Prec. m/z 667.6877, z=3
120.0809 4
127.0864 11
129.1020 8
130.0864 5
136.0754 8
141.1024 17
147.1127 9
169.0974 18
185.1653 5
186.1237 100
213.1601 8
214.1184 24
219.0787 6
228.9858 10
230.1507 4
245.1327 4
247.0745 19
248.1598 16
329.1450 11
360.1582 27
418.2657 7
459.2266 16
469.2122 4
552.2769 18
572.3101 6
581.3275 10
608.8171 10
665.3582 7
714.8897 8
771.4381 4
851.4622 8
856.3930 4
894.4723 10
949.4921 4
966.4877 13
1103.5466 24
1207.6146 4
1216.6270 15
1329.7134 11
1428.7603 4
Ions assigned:
ion	m/z
y1+ +K	147.1127
y2+ +T	248.1598
y4+ +GL	418.2657
y5+ +Y	581.3275
y8+ +NGV	851.4622
y9+ +D	966.4877
y10+ +H	1103.5466
y10++	552.2769
y11+ +L	1216.6270
y11++	608.8171
y12+ +I	1329.7134
y12++	665.3582
y13++ +V	714.8897
y14++ +L	771.4381
y16++ +DM	894.4723
b2+ +NV	214.1184
b3+ +D	329.1450
y1-H2O+	129.1020
y1-NH3+	130.0864
y2-H2O+	230.1507
a2+	186.1237
int LV-CO	185.1653
int LV	213.1601
int DM-CO	219.0787
int ML	245.1327
int DM	247.0745
int DML	360.1582
int VDML	459.2266
imm. Y	136.0754
ID: NVDMLVILHDNGVYGLTK
Est. probability: 99%
Also possible: none in contention
PTMs: none | Elemental formula: C89H145N23O27S | Calculated mass: 2000.0401 Da | Precursor error: +0.6 ppm | Matched intensity: 83% | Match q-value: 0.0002 | Neutral mass: 2000.041 Da | Stretches of unproven order: N1-V2, N11-V13, G15-L16

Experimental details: Proteins were digested with trypsin. The instrument in this experiment was Orbitrap Exploris 480; ions were fragmented by HCD.